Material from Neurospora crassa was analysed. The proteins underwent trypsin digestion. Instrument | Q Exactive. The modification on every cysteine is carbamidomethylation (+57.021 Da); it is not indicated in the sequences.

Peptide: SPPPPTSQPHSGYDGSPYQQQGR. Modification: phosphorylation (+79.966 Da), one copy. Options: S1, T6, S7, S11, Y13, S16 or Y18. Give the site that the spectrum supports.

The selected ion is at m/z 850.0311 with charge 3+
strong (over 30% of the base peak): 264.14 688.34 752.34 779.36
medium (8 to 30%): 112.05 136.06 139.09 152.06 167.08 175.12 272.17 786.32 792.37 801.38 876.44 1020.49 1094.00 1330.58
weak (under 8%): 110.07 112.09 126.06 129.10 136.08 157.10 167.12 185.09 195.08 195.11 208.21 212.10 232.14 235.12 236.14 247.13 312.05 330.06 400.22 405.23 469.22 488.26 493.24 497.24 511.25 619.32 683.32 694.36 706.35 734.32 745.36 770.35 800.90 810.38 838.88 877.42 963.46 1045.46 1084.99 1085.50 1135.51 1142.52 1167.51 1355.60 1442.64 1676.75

Supporting ion data: y19++ at 1045.46, y20++ at 1094.00 and y21++ at 1142.52. Fit: S1, not T6. The evidence from y19++ at 1045.46, y20++ at 1094.00 and y21++ at 1142.52 fits S1 and not S7. y19++ at 1045.46, y20++ at 1094.00 and y15 at 1676.75: consistent with S1, not with S11. The site turns out to be S1: S(+79.97)PPPPTSQPHSGYDGSPYQQQGR.

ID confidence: confident
Assigned peaks: 175.12: y1 | 232.14: y2 | 488.26: y4 | 876.44: y7 | 963.46: y8 | 1020.49: y9 | 1135.51: y10 | 1355.60: y12 | 1442.64: y13 | 1676.75: y15 | 838.88: y15++ | 1045.46: y19++ | 1094.00: y20++ | 1142.52: y21++ | 1084.99: y20-H2O++ | 1085.50: y20-NH3++ | 167.08: b2-H3PO4 | 264.14: b3-H3PO4 | 511.25: int. PPTSQ | 110.07: immonium H | 112.09: immonium R-NH3 | 136.08: immonium Y